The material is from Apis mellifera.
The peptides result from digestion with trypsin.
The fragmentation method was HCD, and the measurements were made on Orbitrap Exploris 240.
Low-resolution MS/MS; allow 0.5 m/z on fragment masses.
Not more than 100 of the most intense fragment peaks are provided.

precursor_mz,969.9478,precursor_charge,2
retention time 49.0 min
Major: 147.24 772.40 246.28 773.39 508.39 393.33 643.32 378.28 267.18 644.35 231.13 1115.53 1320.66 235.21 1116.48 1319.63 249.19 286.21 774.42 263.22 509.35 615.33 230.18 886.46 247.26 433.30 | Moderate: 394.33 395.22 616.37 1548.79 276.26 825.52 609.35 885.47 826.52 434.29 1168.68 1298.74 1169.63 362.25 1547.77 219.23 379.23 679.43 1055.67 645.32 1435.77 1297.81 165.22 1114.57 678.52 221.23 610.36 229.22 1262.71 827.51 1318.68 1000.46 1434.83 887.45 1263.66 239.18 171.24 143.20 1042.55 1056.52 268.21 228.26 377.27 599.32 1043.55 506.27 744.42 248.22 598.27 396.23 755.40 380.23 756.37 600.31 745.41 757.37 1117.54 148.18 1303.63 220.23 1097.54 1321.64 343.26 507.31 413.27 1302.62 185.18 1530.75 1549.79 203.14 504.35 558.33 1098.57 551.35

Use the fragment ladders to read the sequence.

Precursor m/z 969.9478, charge 2+, neutral mass 1937.881 Da.

The y ladder begins at 19.018 (water plus a proton) and is read from the C-terminus:
y1 147.24: +128.22 = K/Q
y2 246.28: +99.04 = V
y3 393.33: +147.05 = F
y4 508.39: +115.06 = D
y6 678.52: +170.13 = a mass that would fit A + V, or G + L/I
y7 825.52: +147.00 = F
From: last y ion; to: whole peptide (MH+); difference: 1113.37 = an unread stretch

b-ion ladder, read starting at the N-terminus, from a single proton (1.007):
b2 231.13: +230.12 = a mass that would fit D + D, or E + T, or M + V
b3 378.28: +147.15 = F
b4 506.27: +127.99 = K/Q
b5 643.32: +137.05 = H
b6 772.40: +129.08 = E
b7 885.47: +113.07 = L/I
b9 1114.57: +229.10 = a mass that would fit D + N, or K/Q + T
b11 1318.68: +204.11 = a mass that would fit C + T, or F + G, or G + M(+15.99)

b 1318.68 plus y 678.52 differs from the neutral mass plus two protons by 57.30 = G
b 1318.68 plus y 508.39 differs from the neutral mass plus two protons by 112.83 = L/I

From these steps alone: <gap 230.12>F(K/Q)HEL<gap 229.10>FGLDFV(K/Q). L stands for leucine or isoleucine, which have the same mass.

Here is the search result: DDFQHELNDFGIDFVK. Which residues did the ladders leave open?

DD accounts for the 230.12 gap (calc. 230.054).
ND accounts for the 229.10 gap (calc. 229.070).
Calculated mass 1937.880 Da; observed 1937.881 Da.

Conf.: 0.99
Labelled peaks: 147.24: y1 | 203.14: a2 | 228.26: y2-H2O | 229.22: y2-NH3 | 231.13: b2 | 246.28: y2 | 378.28: b3 | 393.33: y3 | 506.27: b4 | 508.39: y4 | 615.33: a5 | 643.32: b5 | 678.52: y6 | 744.42: a6 | 755.40: b6-NH3 | 772.40: b6 | 825.52: y7 | 885.47: b7 | 1097.54: b9-NH3 | 1114.57: b9 | 1318.68: b11